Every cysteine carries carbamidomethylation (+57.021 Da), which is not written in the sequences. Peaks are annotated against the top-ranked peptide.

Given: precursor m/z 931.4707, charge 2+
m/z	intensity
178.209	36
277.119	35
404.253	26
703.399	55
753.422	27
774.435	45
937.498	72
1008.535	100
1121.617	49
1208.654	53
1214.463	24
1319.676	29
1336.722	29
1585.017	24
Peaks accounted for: [(404.253, "y4"), (703.399, "y7"), (774.435, "y8"), (937.498, "y9"), (1008.535, "y10"), (1121.617, "y11"), (1208.654, "y12"), (1336.722, "y13"), (1319.676, "y13-NH3")]
Sequence: SAFGYQSLAYAGLETGVK - 90%
Modifications: none
Precursor error: +0.6 ppm
Intensity explained: 76%
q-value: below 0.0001
Taxon: Flavobacterium johnsoniae
Measured neutral mass: 1860.927 Da

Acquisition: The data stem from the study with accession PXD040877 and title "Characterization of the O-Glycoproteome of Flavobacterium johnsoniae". Sample from Flavobacterium johnsoniae UW101. Conditions of this sample: strain: UW101; extract: SDS-PAGE gel bands, trypsin digest. Proteins were proteolysed with trypsin. Instrument used: Orbitrap Fusion Lumos.